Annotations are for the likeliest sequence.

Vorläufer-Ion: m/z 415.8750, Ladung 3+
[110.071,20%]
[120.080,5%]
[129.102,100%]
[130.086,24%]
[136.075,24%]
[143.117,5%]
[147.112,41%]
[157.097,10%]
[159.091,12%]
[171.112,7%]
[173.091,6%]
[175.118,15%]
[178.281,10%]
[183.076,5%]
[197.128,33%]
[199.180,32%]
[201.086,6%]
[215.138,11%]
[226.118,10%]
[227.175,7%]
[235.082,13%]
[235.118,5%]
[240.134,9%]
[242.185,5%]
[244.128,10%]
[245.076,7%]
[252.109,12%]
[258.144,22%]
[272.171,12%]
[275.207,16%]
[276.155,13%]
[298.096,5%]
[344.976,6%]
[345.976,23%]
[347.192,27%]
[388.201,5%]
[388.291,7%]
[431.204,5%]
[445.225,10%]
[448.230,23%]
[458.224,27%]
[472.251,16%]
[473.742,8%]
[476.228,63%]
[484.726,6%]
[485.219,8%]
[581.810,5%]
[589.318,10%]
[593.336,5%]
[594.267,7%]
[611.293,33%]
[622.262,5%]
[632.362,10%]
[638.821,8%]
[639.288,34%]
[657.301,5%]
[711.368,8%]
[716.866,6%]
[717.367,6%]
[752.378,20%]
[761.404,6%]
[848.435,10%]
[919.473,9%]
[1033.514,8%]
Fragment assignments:
129.102 → y1-H2O
476.228 → y4
147.112 → y1
639.288 → b5-H2O
458.224 → y4-H2O
347.192 → y3
136.075 → immonium Y
130.086 → y1-NH3
258.144 → y2-H2O
752.378 → y6
110.071 → immonium H
276.155 → y2
215.138 → a2
445.225 → y7²⁺
589.318 → y5
657.301 → b5
ID: ELNHYLEAEK
Certainty: 99%
Elemental formula: C55H84N14O19
Intensity explained: 48%
From protein: Rab GTPase-binding effector protein 1 (RABEP1, Q15276)
Position in protein: 219-228
Order taken from the database: E1-N3

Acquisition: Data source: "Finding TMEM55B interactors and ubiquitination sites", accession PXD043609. organism=Homo sapiens. Sample details: strain: U2OS; material: cells; genotype: overexpression of TMEM55B-GFP; extract: GFP immunoprecipitation, gel bands. Proteins were proteolysed with trypsin. Spectra were acquired by HCD fragmentation; the instrument was Orbitrap Fusion Lumos.